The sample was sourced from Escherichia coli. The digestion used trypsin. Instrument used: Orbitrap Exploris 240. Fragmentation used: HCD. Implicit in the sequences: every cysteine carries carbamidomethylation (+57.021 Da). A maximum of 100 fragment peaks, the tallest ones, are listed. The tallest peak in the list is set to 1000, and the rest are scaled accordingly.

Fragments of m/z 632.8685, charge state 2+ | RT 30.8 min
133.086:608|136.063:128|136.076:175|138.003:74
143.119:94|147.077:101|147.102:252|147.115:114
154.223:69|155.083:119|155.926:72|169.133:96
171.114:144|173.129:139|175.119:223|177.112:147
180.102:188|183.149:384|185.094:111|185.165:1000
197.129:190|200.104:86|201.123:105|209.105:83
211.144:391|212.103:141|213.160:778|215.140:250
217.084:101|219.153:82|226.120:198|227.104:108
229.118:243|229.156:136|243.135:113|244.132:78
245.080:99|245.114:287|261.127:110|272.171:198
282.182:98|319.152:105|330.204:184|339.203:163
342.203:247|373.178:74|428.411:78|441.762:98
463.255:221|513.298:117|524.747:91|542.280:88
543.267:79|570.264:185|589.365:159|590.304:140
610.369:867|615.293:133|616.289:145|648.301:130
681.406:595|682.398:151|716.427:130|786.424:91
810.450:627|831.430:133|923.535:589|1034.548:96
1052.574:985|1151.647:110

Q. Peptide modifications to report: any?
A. No, none.

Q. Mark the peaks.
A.
* 175.119 = y1+
* 272.171 = y2+
* 610.369 = y5+
* 681.406 = y6+
* 810.450 = y7+
* 923.535 = y8+
* 1052.574 = y9+
* 1151.647 = y10+
* 213.160 = b2+
* 342.203 = b3+
* 185.165 = a2+
* 183.149 = int(LP-CO)
* 201.123 = int(VE-CO)
* 211.144 = int(LP)
* 215.140 = int(EL-CO)
* 226.120 = int(PQ)
* 229.118 = int(VE)
* 243.135 = int(EL)
* 339.203 = int(PQL)

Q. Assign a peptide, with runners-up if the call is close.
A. IVELEAPQLPR (confident, 99%)

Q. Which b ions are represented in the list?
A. b2 and b3.

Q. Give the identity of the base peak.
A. m/z 185.165 is labelled a2+, which refers to the first 2 residues (IV), charge 1+, minus CO.

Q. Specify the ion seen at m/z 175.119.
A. The peak at m/z 175.119 comes from y1+, that is, the last residue (R), charge 1+.

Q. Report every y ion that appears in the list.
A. y1, y2, y5, y6, y7, y8, y9 and y10.